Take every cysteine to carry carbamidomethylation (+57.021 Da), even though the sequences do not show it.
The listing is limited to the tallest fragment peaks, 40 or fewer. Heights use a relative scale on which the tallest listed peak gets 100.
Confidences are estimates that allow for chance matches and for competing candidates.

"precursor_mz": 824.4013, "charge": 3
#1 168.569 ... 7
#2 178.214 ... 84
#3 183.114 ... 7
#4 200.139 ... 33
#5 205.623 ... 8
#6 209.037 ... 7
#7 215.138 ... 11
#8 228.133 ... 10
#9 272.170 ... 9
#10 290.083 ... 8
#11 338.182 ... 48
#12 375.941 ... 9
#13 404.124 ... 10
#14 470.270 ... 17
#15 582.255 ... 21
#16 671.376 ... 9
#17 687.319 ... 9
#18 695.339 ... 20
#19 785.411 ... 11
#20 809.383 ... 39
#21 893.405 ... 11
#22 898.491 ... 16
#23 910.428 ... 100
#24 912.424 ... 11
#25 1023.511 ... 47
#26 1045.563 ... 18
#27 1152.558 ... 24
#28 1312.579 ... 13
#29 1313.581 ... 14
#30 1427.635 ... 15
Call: NLK(gg)SLDLFNCEITNLEDYR 99%
PTMs: a diglycine remnant of ubiquitin on K3
Monoisotopic mass: 2470.1798 Da
Matched intensity: 73%
Cleavages seen: 13 of 18
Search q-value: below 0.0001
Protein: Acidic leucine-rich nuclear phosphoprotein 32 family member E (ANP32E, Q9BTT0)
Taxon: Homo sapiens
Precursor neutral mass: 2470.182 Da
Order not shown by the fragments: N1-L2, S4-D6, E16-D17, Y18-R19
Peak labels: 338.182 y2+ | 582.255 y4+ | 695.339 y5+ | 809.383 y6+ | 910.428 y7+ | 1023.511 y8+ | 1152.558 y9+ | 1312.579 y10+ | 228.133 b2+ | 470.270 b3+ | 785.411 b6+ | 898.491 b7+ | 1045.563 b8+ | 893.405 y7-NH3+ | 200.139 a2+ | 215.138 internal IT | 290.083 internal CE | 404.124 internal NCE | 1313.581 y10+ M+1

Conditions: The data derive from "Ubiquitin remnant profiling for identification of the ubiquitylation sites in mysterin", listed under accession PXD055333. The material is from Homo sapiens. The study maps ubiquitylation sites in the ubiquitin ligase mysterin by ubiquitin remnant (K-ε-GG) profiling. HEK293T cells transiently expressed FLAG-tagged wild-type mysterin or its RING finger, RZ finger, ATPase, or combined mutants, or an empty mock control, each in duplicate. Digestion: trypsin. Peptides were fragmented with HCD and the spectra were recorded on Orbitrap Fusion Lumos.